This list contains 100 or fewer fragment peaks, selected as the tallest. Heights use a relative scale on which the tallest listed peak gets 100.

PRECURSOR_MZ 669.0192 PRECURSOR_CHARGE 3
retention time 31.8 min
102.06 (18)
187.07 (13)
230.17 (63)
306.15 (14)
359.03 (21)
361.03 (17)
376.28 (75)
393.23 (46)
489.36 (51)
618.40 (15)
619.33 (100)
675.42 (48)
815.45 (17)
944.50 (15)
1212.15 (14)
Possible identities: {"[+229.1629]-YPEPVEGEAEGELK[+229.1629]": 0.99}
Mods: a TMT 6/10/11-plex tag on the N-terminus and a TMT 6/10/11-plex tag on K14 | Chemical formula: C84[13C]8H143N17[15N]2O30 | Precursor mass error: -5.0 ppm | Bond coverage: 8 of 13 | Organism: Danio rerio | Residues whose order the peaks leave open: P2-E3, P4-V5, G7-E10
Annotated peaks: 619.33 [b3] | 376.28 [y1] | 230.17 [intact tag] | 489.36 [y2] | 675.42 [y4] | 393.23 [b1] | 102.06 [E immonium] | 815.45 [b5] | 618.40 [y3] | 944.50 [b6] | 187.07 [int(EG)]

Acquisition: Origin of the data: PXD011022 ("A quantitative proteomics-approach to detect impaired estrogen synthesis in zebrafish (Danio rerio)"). Organism(s): Danio rerio. Conditions of this sample: material: testis; time: 21 days exposure. Digest: trypsin. Data acquired on Q Exactive.